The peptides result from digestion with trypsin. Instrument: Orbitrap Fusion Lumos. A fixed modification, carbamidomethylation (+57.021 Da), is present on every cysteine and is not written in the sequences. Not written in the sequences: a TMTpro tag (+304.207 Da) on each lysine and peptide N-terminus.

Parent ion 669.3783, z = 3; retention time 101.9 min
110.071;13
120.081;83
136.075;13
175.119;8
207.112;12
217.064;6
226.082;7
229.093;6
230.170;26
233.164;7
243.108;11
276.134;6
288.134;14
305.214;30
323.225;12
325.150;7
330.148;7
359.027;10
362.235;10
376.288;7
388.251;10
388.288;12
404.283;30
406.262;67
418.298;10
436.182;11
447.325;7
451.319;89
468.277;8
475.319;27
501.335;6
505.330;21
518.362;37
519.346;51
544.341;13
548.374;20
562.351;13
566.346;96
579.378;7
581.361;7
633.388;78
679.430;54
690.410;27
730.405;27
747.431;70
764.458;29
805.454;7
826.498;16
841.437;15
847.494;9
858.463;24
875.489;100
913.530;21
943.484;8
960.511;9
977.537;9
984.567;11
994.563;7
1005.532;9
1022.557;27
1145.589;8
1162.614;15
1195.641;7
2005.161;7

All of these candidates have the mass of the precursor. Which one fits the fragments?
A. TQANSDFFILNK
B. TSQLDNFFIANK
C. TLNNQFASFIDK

TLNNQFASFIDK, labeled C. Matching the b and y ions to the spectrum gives 2 for A, 2 for B and 12 for C.

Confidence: 0.99
Interpreted peaks: imm F at 120.081, int NN at 229.093, int NQ at 243.108, int QF at 276.134, tag ion at 305.214, b1 at 406.262, y1 at 451.319, b2-H2O at 501.335, b2 at 519.346, y2 at 566.346, b3 at 633.388, y3 at 679.430, b4-NH3 at 730.405, b4 at 747.431, y4 at 826.498, a5 at 847.494, b5-NH3 at 858.463, b5 at 875.489, y5 at 913.530, y6 at 984.567, a6 at 994.563, b6-NH3 at 1005.532, b6 at 1022.557, b8-H2O at 1162.614